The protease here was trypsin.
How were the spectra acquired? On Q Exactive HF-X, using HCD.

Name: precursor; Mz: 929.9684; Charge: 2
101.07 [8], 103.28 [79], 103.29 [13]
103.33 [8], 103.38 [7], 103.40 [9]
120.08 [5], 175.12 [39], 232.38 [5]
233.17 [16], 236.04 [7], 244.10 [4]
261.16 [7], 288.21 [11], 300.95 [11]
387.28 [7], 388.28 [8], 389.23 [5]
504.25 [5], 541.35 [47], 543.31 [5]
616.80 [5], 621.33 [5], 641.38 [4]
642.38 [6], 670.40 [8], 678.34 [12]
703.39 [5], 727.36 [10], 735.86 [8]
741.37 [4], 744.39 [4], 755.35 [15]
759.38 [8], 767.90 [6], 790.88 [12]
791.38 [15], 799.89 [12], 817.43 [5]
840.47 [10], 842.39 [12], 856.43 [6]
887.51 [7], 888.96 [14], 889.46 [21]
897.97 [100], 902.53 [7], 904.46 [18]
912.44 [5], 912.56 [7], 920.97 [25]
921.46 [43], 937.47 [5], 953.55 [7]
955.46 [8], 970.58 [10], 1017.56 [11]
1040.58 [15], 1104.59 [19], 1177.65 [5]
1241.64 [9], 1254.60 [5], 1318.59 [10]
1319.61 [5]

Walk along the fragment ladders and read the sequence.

For the precursor at m/z 929.9684 in charge state 2+, the neutral mass is 1857.922 Da.

y ladder, starting at 19.018 for water plus a proton, read from the C-terminus:
y1 175.12: +156.10 = R
y2 288.21: +113.09 = L/I
y3 387.28: +99.07 = V
y5 541.35: +154.07 = a mass that would fit G + P
y6 670.40: +129.05 = E
y7 817.43: +147.03 = M(+15.99)
y8 904.46: +87.03 = S
y9 1017.56: +113.10 = L/I
y10 1104.59: +87.03 = S
y11 1241.64: +137.05 = H
Gap from the last y ion to MH+: 617.29 = a gap that this step does not resolve

The b-ion series, read from the N-terminus, with a start of 1.007 (one proton):
b2 261.16: +260.15 = a mass that would fit F + L/I
b3 389.23: +128.07 = Q
b4 504.25: +115.02 = D
b6 755.35: +251.10 = a mass that would fit H + N
b7 842.39: +87.04 = S
b8 955.46: +113.07 = L/I
b 1318.59: +363.13 = a gap that this step does not resolve

Given the precursor mass, the b ion at 504.25 and the y ion at 1241.64 break bonds that are 114.05 apart: N

Sequence with mass gaps: (260.15 Da)QDNHSLSM[Oxidation]E(154.07 Da)VLR. Mass does not tell L from I, so L stands for either.

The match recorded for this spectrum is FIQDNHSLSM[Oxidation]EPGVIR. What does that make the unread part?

FI weighs 260.152, for the gap of 260.15.
PG weighs 154.074, for the gap of 154.07.
Total: 1857.904 Da calculated, 1857.922 Da from the precursor.

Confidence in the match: 99%
Annotation: 897.97 (precursor-CH4SO++); 541.35 (y5); 921.46 (precursor-NH3++); 175.12 (y1); 920.97 (precursor-H2O++); 1104.59 (y10); 904.46 (y8); 233.17 (a2); 791.38 (y14-NH3++); 755.35 (b6); 842.39 (b7); 790.88 (y14-H2O++); 799.89 (y14++); 678.34 (y12++); 1017.56 (y9); 288.21 (y2); 727.36 (y13-NH3++); 1318.59 (b11); 840.47 (y8-CH4SO); 1241.64 (y11); 735.86 (y13++); 101.07 (Imm-Q); 955.46 (b8); 670.40 (y6); 953.55 (y9-CH4SO); 387.28 (y3); 261.16 (b2); 767.90 (y14-CH4SO++); 856.43 (y15++); 621.33 (y11++); 120.08 (Imm-F); 1177.65 (y11-CH4SO); 937.47 (b8-H2O); 504.25 (b4); 1254.60 (b11-CH4SO); 817.43 (y7); 389.23 (b3); 244.10 (internal QD)